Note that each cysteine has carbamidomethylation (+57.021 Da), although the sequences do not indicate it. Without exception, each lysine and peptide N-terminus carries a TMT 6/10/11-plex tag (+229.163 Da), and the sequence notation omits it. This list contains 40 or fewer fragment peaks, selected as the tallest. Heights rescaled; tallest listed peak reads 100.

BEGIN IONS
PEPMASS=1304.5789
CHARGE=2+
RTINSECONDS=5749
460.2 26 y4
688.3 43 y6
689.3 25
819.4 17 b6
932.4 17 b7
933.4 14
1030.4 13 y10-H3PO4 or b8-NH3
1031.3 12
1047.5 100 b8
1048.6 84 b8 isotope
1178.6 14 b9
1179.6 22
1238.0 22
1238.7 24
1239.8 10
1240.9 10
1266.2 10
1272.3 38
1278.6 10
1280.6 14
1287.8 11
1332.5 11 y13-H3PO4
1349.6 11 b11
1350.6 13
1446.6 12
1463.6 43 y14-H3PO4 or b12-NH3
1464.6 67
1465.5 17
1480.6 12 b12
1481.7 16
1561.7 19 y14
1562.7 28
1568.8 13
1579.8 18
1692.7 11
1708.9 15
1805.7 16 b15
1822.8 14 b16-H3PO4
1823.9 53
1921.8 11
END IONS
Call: SQSSSLLDMGNMS(ph)ASDLDVADR
Confidence: tentative, 55%
Alternative assignments: SQSSSLLDMGNMSAS(ph)DLDVADR (speculative, 35%)
Too few site-determining ions to place the modification firmly.
Protein: Exocyst complex component 1 (EXOC1, Q9NV70) | Position in protein: 487-508 | Measured neutral mass: 2607.143 Da

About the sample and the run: organism=Homo sapiens. The sample: strain: HEK293T; material: cells; extract: phosphopeptide enrichment (Fe-NTA); fraction: 5. enzyme=trypsin. The measurements used Orbitrap Fusion Lumos as the mass spectrometer and CID for fragmentation. Expect fragment mass errors of up to 0.5 m/z.